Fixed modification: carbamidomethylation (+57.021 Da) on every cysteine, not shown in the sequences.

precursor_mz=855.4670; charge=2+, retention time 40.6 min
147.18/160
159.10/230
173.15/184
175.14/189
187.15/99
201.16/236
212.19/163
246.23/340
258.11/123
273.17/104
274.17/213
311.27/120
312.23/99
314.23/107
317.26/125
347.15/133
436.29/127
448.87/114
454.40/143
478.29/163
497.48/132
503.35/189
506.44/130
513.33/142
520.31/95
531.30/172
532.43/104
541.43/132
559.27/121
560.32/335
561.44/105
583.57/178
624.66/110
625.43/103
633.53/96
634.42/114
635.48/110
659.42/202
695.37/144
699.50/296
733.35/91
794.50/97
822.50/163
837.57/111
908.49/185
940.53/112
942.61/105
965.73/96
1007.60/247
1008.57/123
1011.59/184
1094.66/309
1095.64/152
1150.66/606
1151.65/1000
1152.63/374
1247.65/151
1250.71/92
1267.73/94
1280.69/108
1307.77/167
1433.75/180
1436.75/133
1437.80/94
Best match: SLIETSHKDPVWAVK
Match confidence: 99%
Modifications: none | Formula: C78H124N20O23 | Share of listed intensity explained: 23% | Protein match: Dynein, putative (Tb11.01.5910, Q382A7)
Matched peaks: y1 = 147.18 | imm. W = 159.10 | a2 = 173.15 | b2 = 201.16 | y2 = 246.23 | b3 = 314.23 | y3 = 317.26 | y4 = 503.35 | b9^2 = 506.44 | y11^2 = 634.42 | y6 = 699.50 | y8 = 942.61 | b9 = 1011.59 | y11-NH3 = 1250.71 | y11 = 1267.73

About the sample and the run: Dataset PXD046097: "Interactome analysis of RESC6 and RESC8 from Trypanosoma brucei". This one is from Trypanosoma brucei. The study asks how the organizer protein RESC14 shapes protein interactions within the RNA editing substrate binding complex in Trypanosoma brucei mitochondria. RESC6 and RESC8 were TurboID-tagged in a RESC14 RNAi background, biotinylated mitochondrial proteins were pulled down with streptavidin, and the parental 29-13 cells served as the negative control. The sample: strain: procyclic form 29-13; material: mitochondrial extract; extract: streptavidin pulldown of biotinylated proteins; genotype: parental (no TurboID). Digestion protease: trypsin. Instrument used: Orbitrap Fusion Lumos. Fragmentation used: HCD. Low-resolution MS/MS; allow 0.5 m/z on fragment masses.